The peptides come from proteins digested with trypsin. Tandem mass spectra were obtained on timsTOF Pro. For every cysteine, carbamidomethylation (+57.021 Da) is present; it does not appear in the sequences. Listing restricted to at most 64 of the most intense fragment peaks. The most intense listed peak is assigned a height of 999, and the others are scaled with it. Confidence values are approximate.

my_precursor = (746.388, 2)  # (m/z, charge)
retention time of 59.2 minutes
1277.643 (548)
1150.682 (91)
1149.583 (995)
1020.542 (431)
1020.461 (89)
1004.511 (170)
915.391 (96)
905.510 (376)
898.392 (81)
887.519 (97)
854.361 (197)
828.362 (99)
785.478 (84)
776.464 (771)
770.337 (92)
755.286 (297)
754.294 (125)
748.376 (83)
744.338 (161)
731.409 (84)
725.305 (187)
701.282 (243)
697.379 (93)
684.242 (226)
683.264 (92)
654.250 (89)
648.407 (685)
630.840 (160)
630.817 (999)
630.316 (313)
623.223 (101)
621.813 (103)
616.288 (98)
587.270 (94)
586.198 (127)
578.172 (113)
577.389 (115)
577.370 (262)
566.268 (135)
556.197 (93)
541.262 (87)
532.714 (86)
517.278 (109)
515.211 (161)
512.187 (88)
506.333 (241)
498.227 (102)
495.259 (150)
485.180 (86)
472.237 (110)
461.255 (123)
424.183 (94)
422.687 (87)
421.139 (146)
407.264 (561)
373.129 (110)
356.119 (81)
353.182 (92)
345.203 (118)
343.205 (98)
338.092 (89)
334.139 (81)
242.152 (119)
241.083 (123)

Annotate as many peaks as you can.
{"407.264": "y3 +FLK", "506.333": "y4 +V", "577.370": "y5 +A", "648.407": "y6 +A", "776.464": "y7 +Q", "905.510": "y8 +E", "1020.542": "y9 +D", "1149.583": "y10 +E", "1277.643": "y11 +Q", "472.237": "b4", "587.270": "b5 +D", "915.391": "b8 +EQA", "630.316": "y11-H2O²⁺", "630.817": "y11-NH3²⁺", "898.392": "b8-NH3"}

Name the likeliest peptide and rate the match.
{"TLQEDEQAAVFLK": "99%"}

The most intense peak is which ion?
m/z 630.817 is y11-NH3²⁺: the last 11 residues (QEDEQAAVFLK), charge 2+ after loss of ammonia.

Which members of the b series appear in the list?
b4, b5 and b8.

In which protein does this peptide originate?
Hephaestin (cp, A0A8C9YR00, Sander lucioperca), residues 49 to 61.

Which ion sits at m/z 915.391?
The annotation at m/z 915.391 is b8, which stands for the first 8 residues (TLQEDEQA), charge 1+.